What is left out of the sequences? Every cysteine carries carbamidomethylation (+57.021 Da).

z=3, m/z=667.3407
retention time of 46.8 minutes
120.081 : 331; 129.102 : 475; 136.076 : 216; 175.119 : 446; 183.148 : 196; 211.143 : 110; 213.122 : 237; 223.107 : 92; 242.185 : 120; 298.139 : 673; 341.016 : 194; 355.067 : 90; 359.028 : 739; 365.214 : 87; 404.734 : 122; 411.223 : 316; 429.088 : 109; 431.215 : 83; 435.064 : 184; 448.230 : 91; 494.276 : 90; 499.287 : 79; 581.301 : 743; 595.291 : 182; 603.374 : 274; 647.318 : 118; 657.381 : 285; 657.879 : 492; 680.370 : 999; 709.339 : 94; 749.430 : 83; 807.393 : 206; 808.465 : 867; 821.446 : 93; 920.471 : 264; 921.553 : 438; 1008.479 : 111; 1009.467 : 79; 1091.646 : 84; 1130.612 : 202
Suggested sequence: FDGKEFSGNPIKVSFATR
How sure: strong, 90%
Modified residues: none
Formula: C91H138N24O27
Theoretical neutral mass: 1999.0163 Da
Explained intensity: 38%
Protein: RNA-binding protein FUS (FUS, P35637)
Residues: 354-371
Taxon: Homo sapiens
Observed mass: 1999.000 Da
Order not shown by the fragments: F1-P10, F15-T17
Identified fragments:
* 120.081 = imm F
* 175.119 = y1
* 404.734 = y7++
* 494.276 = y4
* 581.301 = y5
* 680.370 = y6
* 808.465 = y7
* 921.553 = y8

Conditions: The sample was taken from Homo sapiens. Peptide fragmentation: HCD.